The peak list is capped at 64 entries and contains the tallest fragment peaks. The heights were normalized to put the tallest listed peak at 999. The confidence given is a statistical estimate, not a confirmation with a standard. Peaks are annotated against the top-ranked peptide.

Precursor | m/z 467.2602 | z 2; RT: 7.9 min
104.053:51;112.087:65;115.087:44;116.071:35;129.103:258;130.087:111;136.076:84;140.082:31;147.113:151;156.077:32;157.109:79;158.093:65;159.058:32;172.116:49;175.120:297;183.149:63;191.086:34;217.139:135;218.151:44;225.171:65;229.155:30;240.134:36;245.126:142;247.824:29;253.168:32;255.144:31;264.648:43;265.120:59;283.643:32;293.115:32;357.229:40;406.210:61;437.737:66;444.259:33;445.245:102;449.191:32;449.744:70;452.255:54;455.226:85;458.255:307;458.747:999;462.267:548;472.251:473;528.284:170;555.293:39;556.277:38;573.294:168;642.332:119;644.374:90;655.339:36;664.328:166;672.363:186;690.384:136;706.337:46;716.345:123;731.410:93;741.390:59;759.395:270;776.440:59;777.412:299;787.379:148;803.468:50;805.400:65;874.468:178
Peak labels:
175.120  y1+
462.267  y4+
664.328  y6+
777.412  y7+
357.229  b3+
472.251  b4+
573.294  b5+
672.363  b6+
759.395  b7+
157.109  y1-H2O+
158.093  y1-NH3+
245.126  y2-NH3+
444.259  y4-H2O+
445.245  y4-NH3+
253.168  b2-NH3+
455.226  b4-NH3+
555.293  b5-H2O+
556.277  b5-NH3+
655.339  b6-NH3+
741.390  b7-H2O+
644.374  a6+
731.410  a7+
458.255  precursor-H2O++
458.747  precursor-NH3++
112.087  immonium R-NH3
Candidate peptides:
1. RLSDTVSR	99%
PTMs: none
Chemical formula: C37H68N14O14
Monoisotopic mass: 932.5039 Da
Matched intensity: 62%
Bond coverage: 7 of 7
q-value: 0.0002
Neutral mass: 932.506 Da
Order not fixed by the main ion series: none

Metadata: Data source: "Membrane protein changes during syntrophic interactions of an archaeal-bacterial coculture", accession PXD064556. Organisms in this study: Nitratidesulfovibrio vulgaris str. Hildenborough and Methanococcus maripaludis S2. Sample conditions: treatment: monoculture; material: whole cells; medium: CCMA medium, anaerobic, 37 °C; time: stationary phase. enzyme=trypsin. Acquisition: HCD on Orbitrap Exploris 480.